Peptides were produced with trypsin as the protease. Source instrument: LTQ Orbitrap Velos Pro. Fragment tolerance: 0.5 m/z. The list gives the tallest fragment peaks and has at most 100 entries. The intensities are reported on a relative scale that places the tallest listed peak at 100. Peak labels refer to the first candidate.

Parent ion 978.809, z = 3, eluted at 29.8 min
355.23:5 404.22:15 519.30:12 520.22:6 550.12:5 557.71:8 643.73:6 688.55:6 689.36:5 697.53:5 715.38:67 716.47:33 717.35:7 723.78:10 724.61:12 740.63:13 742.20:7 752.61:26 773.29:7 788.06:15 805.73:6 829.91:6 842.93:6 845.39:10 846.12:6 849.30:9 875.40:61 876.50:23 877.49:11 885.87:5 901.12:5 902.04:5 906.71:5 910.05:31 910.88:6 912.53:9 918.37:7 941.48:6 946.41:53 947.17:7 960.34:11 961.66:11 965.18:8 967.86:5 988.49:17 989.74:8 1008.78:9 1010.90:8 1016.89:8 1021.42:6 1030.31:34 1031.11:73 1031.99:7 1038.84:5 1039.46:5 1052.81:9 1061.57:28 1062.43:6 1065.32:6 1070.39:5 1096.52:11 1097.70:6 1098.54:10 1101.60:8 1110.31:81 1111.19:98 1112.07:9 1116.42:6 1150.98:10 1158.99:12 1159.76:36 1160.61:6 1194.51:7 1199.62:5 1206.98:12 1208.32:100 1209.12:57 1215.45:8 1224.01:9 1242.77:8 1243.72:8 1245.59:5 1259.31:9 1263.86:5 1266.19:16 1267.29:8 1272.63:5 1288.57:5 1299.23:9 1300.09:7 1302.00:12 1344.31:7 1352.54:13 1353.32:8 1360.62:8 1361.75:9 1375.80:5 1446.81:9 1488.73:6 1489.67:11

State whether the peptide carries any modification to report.
Yes, it bears carbamidomethylation on C22.

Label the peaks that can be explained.
404.22	y(4)
519.30	y(5)
688.55	b(14)^2+
715.38	y(7)
716.47	y(7) M+1
723.78	b(15)^2+
752.61	b(16)^2+
788.06	b(17)^2+
845.39	b(18)^2+
875.40	y(8)
876.50	y(8) M+1
910.05	b(19)^2+
965.18	b(20)-H2O^2+
988.49	y(9)
1030.31	b(21)^2+
1101.60	b(22)-H2O^2+
1110.31	b(22)^2+
1158.99	b(23)^2+
1199.62	b(24)-H2O^2+
1206.98	y(24)^2+
1208.32	b(24)^2+
1242.77	y(25)^2+
1245.59	y(11)
1266.19	b(25)^2+
1299.23	y(26)^2+
1302.00	b(26)^2+
1352.54	b(27)^2+
1360.62	y(12)
1361.75	y(12) M+1
1375.80	b(14)
1446.81	b(15)
1488.73	y(14)

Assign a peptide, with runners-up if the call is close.
1. SLHLAAFHPTGTAAAGADEQLC[+57.0215]PVDATGR (prob. 0.99)

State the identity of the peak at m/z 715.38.
Assignment for m/z 715.38: y(7), i.e. the last 7 residues (PVDATGR), charge 1+.